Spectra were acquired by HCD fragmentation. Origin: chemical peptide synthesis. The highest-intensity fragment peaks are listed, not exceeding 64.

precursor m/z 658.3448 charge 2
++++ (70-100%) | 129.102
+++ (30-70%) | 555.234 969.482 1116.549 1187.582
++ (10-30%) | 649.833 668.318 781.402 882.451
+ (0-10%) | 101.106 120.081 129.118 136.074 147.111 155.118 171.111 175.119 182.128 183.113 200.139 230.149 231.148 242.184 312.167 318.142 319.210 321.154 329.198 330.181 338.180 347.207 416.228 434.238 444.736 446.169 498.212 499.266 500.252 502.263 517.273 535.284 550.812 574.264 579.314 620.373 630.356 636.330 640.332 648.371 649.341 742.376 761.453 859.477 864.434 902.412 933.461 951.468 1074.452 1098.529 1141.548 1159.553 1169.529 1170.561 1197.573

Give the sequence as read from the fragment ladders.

For the precursor at m/z 658.3448 in charge state 2+, the neutral mass is 1314.675 Da.

y ions in order from the C-terminus, measured from water plus a proton (19.018):
y1 175.119: +156.101 = R
y2 338.180: +163.061 = Y
y3 498.212: +160.032 = C(+57.02)
y4 555.234: +57.022 = G
y5 668.318: +113.084 = L/I
y6 781.402: +113.084 = L/I
y7 882.451: +101.049 = T
y8 969.482: +87.031 = S
y9 1116.549: +147.067 = F
y10 1187.582: +71.033 = A
End of the y ladder to MH+: 128.10 = K

b-ion series, N-terminus onward, starting at 1.007 (a proton):
b2 200.139: +199.132 = a mass that would fit A + K
b3 347.207: +147.068 = F
b4 434.238: +87.031 = S
b5 535.284: +101.046 = T
b6 648.371: +113.087 = L/I
b7 761.453: +113.082 = L/I

This spectrum was matched to KAFSTLLGC(cam)YR, which has a computed mass of 1314.675 Da. The steps do not tell L from I, so the letters chosen there are not shown by the ladders.

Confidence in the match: 0.99
Peak identities:
mz,ion
175.119,y1+
338.180,y2+
498.212,y3+
555.234,y4+
668.318,y5+
781.402,y6+
882.451,y7+
969.482,y8+
1116.549,y9+
1187.582,y10+
200.139,b2+
347.207,b3+
434.238,b4+
535.284,b5+
648.371,b6+
761.453,b7+
321.154,y2-NH3+
864.434,y7-H2O+
951.468,y8-H2O+
1098.529,y9-H2O+
1170.561,y10-NH3+
182.128,b2-H2O+
183.113,b2-NH3+
329.198,b3-H2O+
330.181,b3-NH3+
416.228,b4-H2O+
517.273,b5-H2O+
630.356,b6-H2O+
101.106,a1+
319.210,a3+
620.373,a6+
649.341,prec-H2O++
649.833,prec-NH3++
171.111,LG internal
120.081,F immonium
136.074,Y immonium